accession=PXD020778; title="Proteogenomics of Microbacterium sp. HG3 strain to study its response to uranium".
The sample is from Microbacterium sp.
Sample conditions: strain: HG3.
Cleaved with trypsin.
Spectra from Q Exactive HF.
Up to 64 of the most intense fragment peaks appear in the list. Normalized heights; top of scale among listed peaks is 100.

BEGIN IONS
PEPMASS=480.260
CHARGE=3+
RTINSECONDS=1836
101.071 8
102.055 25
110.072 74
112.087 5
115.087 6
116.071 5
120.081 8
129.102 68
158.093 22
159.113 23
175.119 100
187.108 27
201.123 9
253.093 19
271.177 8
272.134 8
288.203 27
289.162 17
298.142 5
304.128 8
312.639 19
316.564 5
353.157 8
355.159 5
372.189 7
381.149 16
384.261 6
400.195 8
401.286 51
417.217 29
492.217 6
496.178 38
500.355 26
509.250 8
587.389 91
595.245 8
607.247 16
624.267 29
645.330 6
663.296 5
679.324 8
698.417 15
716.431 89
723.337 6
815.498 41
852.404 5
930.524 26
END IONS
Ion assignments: y1 +R 175.119, y2 +L 288.203, y3 +L 401.286, y4 +V 500.355, y5 +S 587.389, y6 +E 716.431, y7 +V 815.498, y8 +D 930.524, b4 372.189, b5 +H 509.250, b6 +D 624.267, b6²⁺ 312.639, b7 +V 723.337, y1-NH3 158.093, y2-NH3 271.177, y3-NH3 384.261, y6-H2O 698.417, b4-NH3 355.159, b5-NH3 492.217, b6-NH3 607.247, b6-NH3²⁺ 304.128, internal SV-CO 159.113, internal SV 187.108, internal DH 253.093, internal GADH 381.149, imm(E) 102.055, imm(H) 110.072, imm(R-NH3) 112.087
Candidate sequences:
1. KGADHDVESVLLR	high
Modified residues: none
Formula: C61H103N19O21
Calculated mass: 1437.7576 Da
Bonds covered: 9 of 12